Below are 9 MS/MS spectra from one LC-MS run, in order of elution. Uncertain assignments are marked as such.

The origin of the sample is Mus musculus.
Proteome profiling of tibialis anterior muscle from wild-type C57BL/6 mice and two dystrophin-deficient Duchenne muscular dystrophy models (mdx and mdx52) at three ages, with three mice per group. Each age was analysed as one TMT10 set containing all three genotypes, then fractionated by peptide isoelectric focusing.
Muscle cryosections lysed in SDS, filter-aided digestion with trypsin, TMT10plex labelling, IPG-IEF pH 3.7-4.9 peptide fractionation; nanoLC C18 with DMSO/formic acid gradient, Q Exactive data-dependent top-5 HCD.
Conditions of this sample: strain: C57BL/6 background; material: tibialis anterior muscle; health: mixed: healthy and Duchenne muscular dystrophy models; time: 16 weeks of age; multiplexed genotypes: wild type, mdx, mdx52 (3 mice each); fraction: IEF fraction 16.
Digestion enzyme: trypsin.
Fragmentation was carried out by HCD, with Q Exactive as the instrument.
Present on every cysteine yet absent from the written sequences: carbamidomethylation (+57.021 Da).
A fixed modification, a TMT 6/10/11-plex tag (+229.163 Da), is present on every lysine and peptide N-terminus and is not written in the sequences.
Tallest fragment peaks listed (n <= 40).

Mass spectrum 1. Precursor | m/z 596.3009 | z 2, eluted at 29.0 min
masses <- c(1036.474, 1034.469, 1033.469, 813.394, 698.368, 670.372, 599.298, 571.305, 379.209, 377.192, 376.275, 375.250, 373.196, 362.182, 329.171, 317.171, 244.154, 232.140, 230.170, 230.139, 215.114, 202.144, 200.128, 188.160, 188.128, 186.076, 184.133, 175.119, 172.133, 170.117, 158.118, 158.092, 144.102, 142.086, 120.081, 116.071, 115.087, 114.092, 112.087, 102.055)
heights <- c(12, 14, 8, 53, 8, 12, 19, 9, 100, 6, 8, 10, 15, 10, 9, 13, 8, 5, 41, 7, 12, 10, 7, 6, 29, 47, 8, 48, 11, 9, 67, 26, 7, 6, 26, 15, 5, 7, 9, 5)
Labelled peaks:
  379.21 y3
  813.39 b6
  175.12 y1
  230.17 intact tag
  158.09 y1-NH3
  120.08 immonium F
  599.30 b4
  670.37 a5
  215.11 y2-NH3
  362.18 y3-NH3
  112.09 immonium R-NH3
  571.31 a4
  698.37 b5
  232.14 y2
Leading candidate: QD[Dehydrated]GSVDFGR
Estimated confidence: 50%
Alternatives: QDGSVD[Dehydrated]FGR (confidence 25%); QDGS[Dehydrated]VDFGR (confidence 15%)
Localization is not certain.

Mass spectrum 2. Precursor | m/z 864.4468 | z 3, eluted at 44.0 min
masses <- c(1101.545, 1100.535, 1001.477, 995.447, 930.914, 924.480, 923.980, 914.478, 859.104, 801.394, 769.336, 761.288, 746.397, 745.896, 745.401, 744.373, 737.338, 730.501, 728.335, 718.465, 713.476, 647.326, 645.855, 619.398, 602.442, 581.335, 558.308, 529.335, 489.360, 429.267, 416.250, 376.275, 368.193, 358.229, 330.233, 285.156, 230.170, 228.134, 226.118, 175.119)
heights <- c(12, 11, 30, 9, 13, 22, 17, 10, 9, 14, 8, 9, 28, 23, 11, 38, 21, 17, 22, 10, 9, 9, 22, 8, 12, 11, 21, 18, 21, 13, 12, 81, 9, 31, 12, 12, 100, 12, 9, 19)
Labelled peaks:
  230.17 intact tag
  376.28 y1
  746.40 y10²⁺+i
  745.90 y10²⁺
  645.86 y8²⁺
  489.36 y2
  730.50 y4
  602.44 y3
  581.34 y7²⁺
  713.48 y4-NH3
  995.45 b15²⁺
Leading candidate: AESENLLDAEERCDQLIK
Estimated confidence: 90%
Alternatives: none close

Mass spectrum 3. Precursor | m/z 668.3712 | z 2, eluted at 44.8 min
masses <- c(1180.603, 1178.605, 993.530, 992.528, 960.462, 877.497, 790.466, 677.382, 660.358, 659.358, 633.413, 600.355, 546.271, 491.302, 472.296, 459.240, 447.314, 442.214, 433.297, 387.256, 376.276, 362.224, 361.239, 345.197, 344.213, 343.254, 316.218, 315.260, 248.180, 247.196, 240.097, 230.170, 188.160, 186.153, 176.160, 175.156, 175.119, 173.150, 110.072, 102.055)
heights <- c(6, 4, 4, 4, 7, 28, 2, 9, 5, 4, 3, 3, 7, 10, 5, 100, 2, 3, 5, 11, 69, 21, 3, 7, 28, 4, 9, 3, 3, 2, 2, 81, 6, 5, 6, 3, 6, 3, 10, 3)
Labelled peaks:
  459.24 b2
  230.17 intact tag
  376.28 y1
  877.50 y5
  344.21 b1
  491.30 y2
  316.22 a1
  677.38 y3
  546.27 b3
  960.46 b6
  660.36 y3-NH3
  659.36 b4
  993.53 y6+i
  992.53 y6
  442.21 b2-NH3
  790.47 y4
Leading candidate: NN[Deamidated]SLWDK
Estimated confidence: 99%
Alternatives: none close

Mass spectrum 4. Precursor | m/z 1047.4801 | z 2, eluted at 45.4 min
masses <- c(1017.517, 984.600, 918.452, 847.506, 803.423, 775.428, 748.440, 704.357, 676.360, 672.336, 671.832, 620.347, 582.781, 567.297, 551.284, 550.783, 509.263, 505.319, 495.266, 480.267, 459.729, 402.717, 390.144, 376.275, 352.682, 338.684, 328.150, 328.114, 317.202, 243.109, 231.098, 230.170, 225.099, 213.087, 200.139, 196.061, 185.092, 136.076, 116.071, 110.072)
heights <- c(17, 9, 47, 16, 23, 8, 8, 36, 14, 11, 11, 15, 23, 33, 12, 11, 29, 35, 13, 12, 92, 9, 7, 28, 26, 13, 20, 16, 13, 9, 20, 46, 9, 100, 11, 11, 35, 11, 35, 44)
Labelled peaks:
  213.09 y2-H2O
  918.45 b6
  230.17 intact tag
  110.07 immonium H
  704.36 b4
  116.07 y1
  567.30 b3
  803.42 b5
  582.78 b8²⁺
  328.15 y3
  231.10 y2
  1017.52 b7
  328.11 DPD internal
  676.36 a4
  317.20 b1
  480.27 b2
  136.08 immonium Y
  243.11 QN internal
  225.10 SH internal
  775.43 a5
  390.14 M[Oxidation]QN internal
Leading candidate: SYSHVDVM[Oxidation]QNIMDPDP via the M+1 peak
Estimated confidence: 65%
Alternatives: SYSHVDVMQNIM[Oxidation]DPDP via the M+1 peak (confidence 35%)
Localization is not certain.

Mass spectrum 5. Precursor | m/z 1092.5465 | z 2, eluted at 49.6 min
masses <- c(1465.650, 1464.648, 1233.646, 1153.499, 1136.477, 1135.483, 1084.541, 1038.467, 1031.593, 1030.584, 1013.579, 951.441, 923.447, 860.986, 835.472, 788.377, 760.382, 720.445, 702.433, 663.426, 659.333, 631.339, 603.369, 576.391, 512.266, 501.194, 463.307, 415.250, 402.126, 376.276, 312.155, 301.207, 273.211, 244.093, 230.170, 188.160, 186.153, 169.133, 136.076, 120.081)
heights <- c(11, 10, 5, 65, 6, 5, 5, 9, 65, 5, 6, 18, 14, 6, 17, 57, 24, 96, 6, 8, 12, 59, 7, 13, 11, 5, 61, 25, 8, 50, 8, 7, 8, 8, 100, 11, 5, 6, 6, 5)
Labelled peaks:
  230.17 intact tag
  720.45 y5
  1153.50 b8
  1031.59 y8
  463.31 y2
  631.34 a4
  788.38 b5
  376.28 y1
  760.38 a5
  951.44 b6
  835.47 y6
  923.45 a6
  576.39 y3
  659.33 b4
  1465.65 b11+i
  512.27 b3
  1464.65 b11
  1038.47 b7
  312.16 DPV internal
  663.43 y4
  273.21 a1
  301.21 b1
  136.08 immonium Y
  702.43 y5-H2O
  1136.48 b8-NH3
  1013.58 y8-H2O
  1135.48 b8-H2O
  120.08 immonium F
  1233.65 y10
Leading candidate: AD[Dehydrated]NFEYSDPVDGSISK
Estimated confidence: 85%
Alternatives: none close

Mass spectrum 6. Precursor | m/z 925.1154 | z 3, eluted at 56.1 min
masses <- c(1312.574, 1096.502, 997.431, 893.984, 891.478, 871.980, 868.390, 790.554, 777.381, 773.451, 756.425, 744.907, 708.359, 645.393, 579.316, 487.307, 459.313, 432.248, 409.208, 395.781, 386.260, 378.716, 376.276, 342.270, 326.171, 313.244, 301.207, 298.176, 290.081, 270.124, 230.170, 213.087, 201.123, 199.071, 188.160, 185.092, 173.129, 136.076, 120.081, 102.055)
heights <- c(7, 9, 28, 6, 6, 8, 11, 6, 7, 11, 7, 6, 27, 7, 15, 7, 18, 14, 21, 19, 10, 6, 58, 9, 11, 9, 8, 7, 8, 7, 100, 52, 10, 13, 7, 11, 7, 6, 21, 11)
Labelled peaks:
  230.17 intact tag
  997.43 b6
  708.36 b4
  120.08 immonium F
  579.32 b3
  432.25 b2
  102.06 immonium E
  868.39 b5
  326.17 PDI internal
  1096.50 b7
  301.21 b1
  1312.57 b9
Leading candidate: AMFECEVSEPDITVQWMKD
Estimated confidence: 90%
Alternatives: none close

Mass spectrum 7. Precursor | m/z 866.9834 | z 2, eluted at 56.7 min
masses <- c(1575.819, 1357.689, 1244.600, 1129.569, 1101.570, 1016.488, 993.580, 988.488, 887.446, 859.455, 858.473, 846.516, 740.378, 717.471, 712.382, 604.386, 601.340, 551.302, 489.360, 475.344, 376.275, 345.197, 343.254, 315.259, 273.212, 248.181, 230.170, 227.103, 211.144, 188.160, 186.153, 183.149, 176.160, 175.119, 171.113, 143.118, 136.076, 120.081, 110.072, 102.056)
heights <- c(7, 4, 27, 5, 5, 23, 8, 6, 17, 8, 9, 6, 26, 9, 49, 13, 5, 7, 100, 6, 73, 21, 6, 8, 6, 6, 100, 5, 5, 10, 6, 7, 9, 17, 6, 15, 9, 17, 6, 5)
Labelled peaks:
  489.36 y2
  230.17 intact tag
  376.28 y1
  712.38 a5
  1244.60 b9
  740.38 b5
  1016.49 b7
  345.20 b1
  887.45 b6
  120.08 immonium F
  604.39 y3
  717.47 y4
  858.47 p-NH3²⁺
  993.58 y6
  859.46 a6
  988.49 a7
  846.52 y5
  1101.57 a8
  102.06 immonium E
  1129.57 b8
  1357.69 b10
Leading candidate: DND[Dehydrated]AIFEIDIK
Estimated confidence: 85%
Alternatives: none close

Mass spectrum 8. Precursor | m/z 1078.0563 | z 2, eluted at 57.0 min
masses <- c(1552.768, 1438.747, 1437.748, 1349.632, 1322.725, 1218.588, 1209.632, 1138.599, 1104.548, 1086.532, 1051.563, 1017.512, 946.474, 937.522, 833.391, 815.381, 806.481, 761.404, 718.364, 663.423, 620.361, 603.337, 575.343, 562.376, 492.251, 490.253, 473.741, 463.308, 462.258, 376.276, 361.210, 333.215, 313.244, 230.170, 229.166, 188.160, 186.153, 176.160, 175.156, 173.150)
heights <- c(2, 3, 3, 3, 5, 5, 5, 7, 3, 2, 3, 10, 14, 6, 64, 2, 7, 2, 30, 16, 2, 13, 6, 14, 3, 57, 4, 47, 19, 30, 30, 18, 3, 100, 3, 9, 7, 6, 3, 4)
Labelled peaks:
  230.17 intact tag
  833.39 b5
  490.25 b2
  463.31 y2
  718.36 b4
  361.21 b1
  376.28 y1
  462.26 a2
  333.22 a1
  663.42 y4
  562.38 y3
  946.47 b6
  603.34 b3
  1017.51 b7
  1138.60 y8
  806.48 y5
  575.34 a3
  937.52 y6
  1209.63 y9
  1322.73 y10
  1218.59 b9
  1051.56 y7
  1104.55 b8
  1438.75 y11+i
  1349.63 b10
  1437.75 y11
  1086.53 b8-H2O
  815.38 b5-H2O
  1552.77 y12
Leading candidate: MEIDDLASNME[Methyl]TVSK
Estimated confidence: 90%
Alternatives: none close

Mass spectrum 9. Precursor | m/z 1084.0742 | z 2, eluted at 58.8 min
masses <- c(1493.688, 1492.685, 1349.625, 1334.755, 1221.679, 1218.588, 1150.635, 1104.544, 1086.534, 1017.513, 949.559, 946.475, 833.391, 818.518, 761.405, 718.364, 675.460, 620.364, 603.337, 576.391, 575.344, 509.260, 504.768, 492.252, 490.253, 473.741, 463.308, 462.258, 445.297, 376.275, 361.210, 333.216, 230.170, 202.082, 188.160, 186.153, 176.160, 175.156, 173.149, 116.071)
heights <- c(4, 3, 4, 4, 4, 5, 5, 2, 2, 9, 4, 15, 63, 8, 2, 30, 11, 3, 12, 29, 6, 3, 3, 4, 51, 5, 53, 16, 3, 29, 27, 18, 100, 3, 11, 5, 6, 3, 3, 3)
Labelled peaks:
  230.17 intact tag
  833.39 b5
  463.31 y2
  490.25 b2
  718.36 b4
  576.39 y3
  376.28 y1
  361.21 b1
  333.22 a1
  462.26 a2
  946.48 b6
  603.34 b3
  675.46 y4
  1017.51 b7
  818.52 y5
  575.34 a3
  1150.64 y8
  1218.59 b9
  949.56 y6
  1334.76 y10
  1221.68 y9
  1493.69 b11+i
  1349.63 b10
  1492.69 b11
  202.08 SN internal
  445.30 y2-H2O
  1104.54 b8
  1086.53 b8-H2O
Leading candidate: MEIDDLASNME[Methyl]VISK
Estimated confidence: 90%
Alternatives: none close